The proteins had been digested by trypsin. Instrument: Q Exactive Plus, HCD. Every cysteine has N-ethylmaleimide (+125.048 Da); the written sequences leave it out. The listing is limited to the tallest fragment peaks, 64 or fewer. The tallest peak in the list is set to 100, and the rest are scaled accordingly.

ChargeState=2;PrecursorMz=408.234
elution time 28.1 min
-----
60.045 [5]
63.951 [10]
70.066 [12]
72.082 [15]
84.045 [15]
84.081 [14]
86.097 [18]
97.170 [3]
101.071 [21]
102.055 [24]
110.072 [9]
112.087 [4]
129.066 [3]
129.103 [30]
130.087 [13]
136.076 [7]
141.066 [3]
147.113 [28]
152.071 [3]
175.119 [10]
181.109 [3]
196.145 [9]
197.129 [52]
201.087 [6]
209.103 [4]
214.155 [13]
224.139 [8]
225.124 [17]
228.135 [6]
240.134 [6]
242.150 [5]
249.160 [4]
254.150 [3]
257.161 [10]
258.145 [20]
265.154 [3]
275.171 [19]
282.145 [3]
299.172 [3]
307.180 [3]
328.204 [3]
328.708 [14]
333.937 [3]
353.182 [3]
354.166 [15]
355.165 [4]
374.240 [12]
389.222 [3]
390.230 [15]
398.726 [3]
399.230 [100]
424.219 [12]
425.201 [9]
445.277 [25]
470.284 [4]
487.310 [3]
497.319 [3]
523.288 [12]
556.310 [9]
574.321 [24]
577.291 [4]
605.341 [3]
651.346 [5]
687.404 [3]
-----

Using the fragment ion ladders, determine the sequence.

From precursor m/z 408.234 and charge 2+, the neutral mass comes to 814.453 Da.

From the C-terminus, the y series, with water plus one proton (19.018) as its origin:
y1 147.113: +128.095 = K
y2 275.171: +128.058 = Q
y3 374.240: +99.069 = V
y4 445.277: +71.037 = A
y5 574.321: +129.044 = E
y6 687.404: +113.083 = L/I
Subtracting the last y ion from MH+: 128.06 = Q

Answer: the peptide is QLEAVQK, with calculated mass 814.455 Da. The masses do not tell L from I, so that choice is not read from the ladders.

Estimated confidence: 0.99
Peaks accounted for:
ion	m/z
y1	147.113
y2	275.171
y3	374.240
y4	445.277
y5	574.321
y6	687.404
b2	242.150
y1-18	129.103
y1-17	130.087
y2-18	257.161
y2-17	258.145
y5-18	556.310
b2-18	224.139
b2-17	225.124
b3-18	353.182
b3-17	354.166
b4-18	424.219
b4-17	425.201
b5-18	523.288
b6-18	651.346
a1	101.071
a2	214.155
precursor-18(2+)	399.230
internal-EA	201.087
internal-VQ	228.135
internal-AVQ	299.172
imm V	72.082
imm E-18	84.045
imm K-17	84.081
imm L/I	86.097
imm E	102.055